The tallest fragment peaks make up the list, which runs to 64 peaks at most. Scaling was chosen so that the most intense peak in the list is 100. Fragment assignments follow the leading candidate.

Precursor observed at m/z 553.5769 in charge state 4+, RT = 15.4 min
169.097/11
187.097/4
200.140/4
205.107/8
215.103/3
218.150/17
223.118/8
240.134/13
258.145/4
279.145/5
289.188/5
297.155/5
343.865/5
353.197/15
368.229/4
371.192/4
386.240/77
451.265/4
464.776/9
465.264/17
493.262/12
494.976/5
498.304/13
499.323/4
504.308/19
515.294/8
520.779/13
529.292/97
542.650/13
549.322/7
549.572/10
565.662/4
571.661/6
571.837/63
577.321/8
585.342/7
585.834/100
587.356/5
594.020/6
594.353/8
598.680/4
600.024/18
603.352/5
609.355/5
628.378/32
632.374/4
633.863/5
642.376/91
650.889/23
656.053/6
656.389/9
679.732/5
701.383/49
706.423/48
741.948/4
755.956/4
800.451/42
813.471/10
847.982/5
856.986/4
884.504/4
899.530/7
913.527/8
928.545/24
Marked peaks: 585.834 = b10^2; 529.292 = b9^2; 642.376 = b11^2; 386.240 = y4; 701.383 = y7; 706.423 = b12^2; 800.451 = y8; 928.545 = y9; 504.308 = b13^3; 218.150 = y2; 465.264 = b8^2; 353.197 = b9^3; 520.779 = b9-NH3^2; 240.134 = internal-PAA; 542.650 = b14^3; 169.097 = internal-PA; 813.471 = b14^2; 549.572 = p-NH3^4+i; 464.776 = y9^2; 577.321 = b10-NH3^2; 913.527 = b16^2; 549.322 = p-NH3^4; 571.661 = b15^3; 609.355 = b16^3; 847.982 = b15-H2O^2; 289.188 = y3; 633.863 = b11-NH3^2; 368.229 = y4-H2O; 200.140 = y2-H2O; 755.956 = b13^2; 856.986 = b15^2; 499.323 = y5; 741.948 = y14^2; 215.103 = internal-VD
Peptide: HRARAHSIQIIKVDSIPAAK (99%)
Elemental formula: C97H167N33O26
Precursor error: +1.1 ppm
Intensity explained: 72%
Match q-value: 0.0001
Source protein: Large ribosomal subunit protein eL20 (RpL18A, P41093)
Residues whose order the peaks leave open: H1-H6, S7-I8, A19-K20

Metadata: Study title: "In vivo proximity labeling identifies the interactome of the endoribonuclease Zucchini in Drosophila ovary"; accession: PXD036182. The sample under study is from Drosophila melanogaster. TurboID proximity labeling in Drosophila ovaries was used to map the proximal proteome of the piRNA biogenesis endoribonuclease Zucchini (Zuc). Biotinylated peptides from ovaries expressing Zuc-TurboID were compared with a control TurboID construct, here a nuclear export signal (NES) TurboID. Sample conditions: material: ovary; genotype: transgenic Zucchini-TurboID; treatment: bait: Zucchini-TurboID; extract: streptavidin-enriched biotinylated peptides. Digestion: trypsin. Tandem mass spectra were obtained on Orbitrap Eclipse by means of HCD fragmentation.